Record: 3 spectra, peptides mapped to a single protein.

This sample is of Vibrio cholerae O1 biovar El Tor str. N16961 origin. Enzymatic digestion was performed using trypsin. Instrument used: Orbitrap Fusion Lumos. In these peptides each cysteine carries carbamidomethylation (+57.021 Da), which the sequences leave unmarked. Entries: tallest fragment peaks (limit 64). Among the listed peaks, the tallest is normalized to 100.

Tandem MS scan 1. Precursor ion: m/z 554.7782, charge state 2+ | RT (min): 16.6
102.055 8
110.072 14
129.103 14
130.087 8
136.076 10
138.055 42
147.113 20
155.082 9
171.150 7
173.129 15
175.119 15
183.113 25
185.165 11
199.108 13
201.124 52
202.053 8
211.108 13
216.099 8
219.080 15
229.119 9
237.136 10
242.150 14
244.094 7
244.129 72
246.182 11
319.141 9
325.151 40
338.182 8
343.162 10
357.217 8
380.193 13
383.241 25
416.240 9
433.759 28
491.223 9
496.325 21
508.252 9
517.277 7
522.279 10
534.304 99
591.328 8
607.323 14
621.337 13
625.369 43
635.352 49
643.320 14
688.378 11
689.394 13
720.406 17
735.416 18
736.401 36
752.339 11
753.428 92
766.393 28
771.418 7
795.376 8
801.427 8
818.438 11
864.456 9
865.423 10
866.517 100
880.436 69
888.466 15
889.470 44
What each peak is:
175.12: y1+ +R
338.18: y2+ +Y
534.30: y4+ +PV
635.35: y5+ +T
766.39: y6+ +M
880.44: y7+ +N
229.12: b2+ +EV
343.16: b3+ +N
517.28: y4-NH3+
211.11: b2-H2O+
325.15: b3-H2O+
102.06: a1+
201.12: a2+
136.08: Imm-Y
Candidate: EVNMTPVYR
Probability: 0.99
Next best: none close
Another precursor seems to contribute: SGVIQELHVK, 2+, precursor 555.32. Ions: y1+ 147.11, b3+ 244.13, y2+ 246.18, y3+ 383.24, y4+ 496.33, y5+ 625.37, y6+ 753.43, b8+ 864.46, y7+ 866.52

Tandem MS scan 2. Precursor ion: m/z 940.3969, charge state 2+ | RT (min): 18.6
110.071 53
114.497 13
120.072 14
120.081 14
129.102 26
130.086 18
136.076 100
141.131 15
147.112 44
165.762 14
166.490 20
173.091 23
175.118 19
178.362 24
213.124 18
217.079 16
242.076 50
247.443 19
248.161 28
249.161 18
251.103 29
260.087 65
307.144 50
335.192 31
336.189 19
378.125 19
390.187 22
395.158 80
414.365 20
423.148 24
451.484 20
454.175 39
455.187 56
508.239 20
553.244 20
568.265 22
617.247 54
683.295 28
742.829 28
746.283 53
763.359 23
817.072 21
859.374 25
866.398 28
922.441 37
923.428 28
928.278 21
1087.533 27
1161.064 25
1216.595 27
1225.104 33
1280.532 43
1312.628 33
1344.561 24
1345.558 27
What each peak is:
147.11: y1+ +K
307.14: y2+ +C
454.18: y3+ +M[Oxidation]
617.25: y4+ +Y
746.28: y5+ +E
859.37: y6+ +I
1344.56: y11+
260.09: b3+ +GSD
423.15: b4+ +Y
129.10: y1-H2O+
130.09: y1-NH3+
553.24: y4-CH4SO+
242.08: b3-H2O+
395.16: a4+
136.08: Imm-Y
1345.56: y11+ M+1
Candidate: GSDYIGDQNAIEYM[Oxidation]CK
Probability: 0.99
Next best: none close

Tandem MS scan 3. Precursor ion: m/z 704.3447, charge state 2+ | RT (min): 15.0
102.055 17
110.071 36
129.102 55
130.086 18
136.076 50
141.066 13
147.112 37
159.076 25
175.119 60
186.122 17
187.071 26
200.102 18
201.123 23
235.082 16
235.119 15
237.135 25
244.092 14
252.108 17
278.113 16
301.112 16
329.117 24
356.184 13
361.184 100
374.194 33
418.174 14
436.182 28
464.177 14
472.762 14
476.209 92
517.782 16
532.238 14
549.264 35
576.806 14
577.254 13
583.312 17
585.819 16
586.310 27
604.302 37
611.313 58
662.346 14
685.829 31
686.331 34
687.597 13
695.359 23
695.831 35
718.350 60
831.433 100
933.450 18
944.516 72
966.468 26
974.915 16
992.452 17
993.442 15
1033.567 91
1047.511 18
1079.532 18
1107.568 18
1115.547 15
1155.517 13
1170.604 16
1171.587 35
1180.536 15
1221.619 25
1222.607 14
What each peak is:
175.12: y1+ +R
361.18: y3+ +GE
476.21: y4+ +D
604.30: y5+ +K
718.35: y6+ +N
831.43: y7+ +L
944.52: y8+ +L
472.76: y8++
1107.57: y9+ +Y
1221.62: y11+ +GG
611.31: y11++
187.07: b2+ +GE
244.09: b3+ +G
301.11: b4+ +G
464.18: b5+ +Y
577.25: b6+ +L
1047.51: b10+
159.08: a2+
436.18: a5+
549.26: a6+
695.83: p-NH3++
278.11: int(GGY)
102.06: Imm-E
136.08: Imm-Y
Candidate: GEGGYLLNKDGER
Probability: 0.99
Next best: none close

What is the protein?
Succinate dehydrogenase flavoprotein subunit (VC_2089, Q9KQB1).

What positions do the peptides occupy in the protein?
GSDYIGDQNAIEYMCK (75-90), GEGGYLLNKDGER (259-271), EVNMTPVYR (570-578).

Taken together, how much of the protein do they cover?
Covered residues: 38/588 (6%).